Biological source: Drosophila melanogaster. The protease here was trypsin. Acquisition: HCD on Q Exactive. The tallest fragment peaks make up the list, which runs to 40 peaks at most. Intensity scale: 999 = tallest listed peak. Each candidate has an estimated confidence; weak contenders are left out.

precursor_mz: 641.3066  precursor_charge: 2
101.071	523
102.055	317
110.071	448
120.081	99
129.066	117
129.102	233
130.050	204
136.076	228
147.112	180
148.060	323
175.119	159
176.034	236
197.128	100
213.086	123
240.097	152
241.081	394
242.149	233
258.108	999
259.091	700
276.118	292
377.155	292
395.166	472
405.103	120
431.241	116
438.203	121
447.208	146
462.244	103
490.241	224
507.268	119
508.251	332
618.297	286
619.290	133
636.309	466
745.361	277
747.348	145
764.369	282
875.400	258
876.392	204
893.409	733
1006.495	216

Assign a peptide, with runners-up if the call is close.
EQHLQQELQE - very strong

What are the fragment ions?
148.060 is y1 | 276.118 is y2 | 258.108 is b2 | 395.166 is b3 | 508.251 is b4 | 636.309 is b5 | 764.369 is b6 | 893.409 is b7 | 447.208 is b7²⁺ | 1006.495 is b8 | 130.050 is y1-H2O | 259.091 is y2-NH3 | 240.097 is b2-H2O | 241.081 is b2-NH3 | 377.155 is b3-H2O | 490.241 is b4-H2O | 618.297 is b5-H2O | 875.400 is b7-H2O | 438.203 is b7-H2O²⁺ | 102.055 is a1 | 242.149 is int LQ | 507.268 is int QHLQ | 101.071 is imm Q | 110.071 is imm H

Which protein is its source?
Aluminum tubes, isoform G (alt, Q960Y8), residues 634 to 643.

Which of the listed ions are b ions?
b2, b3, b4, b5, b6, b7 and b8.

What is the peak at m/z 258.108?
The ion b2 accounts for m/z 258.108: the first 2 residues (EQ), charge 1+.

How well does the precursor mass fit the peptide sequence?
Against the calculated m/z of 641.3071, the error is -0.8 ppm.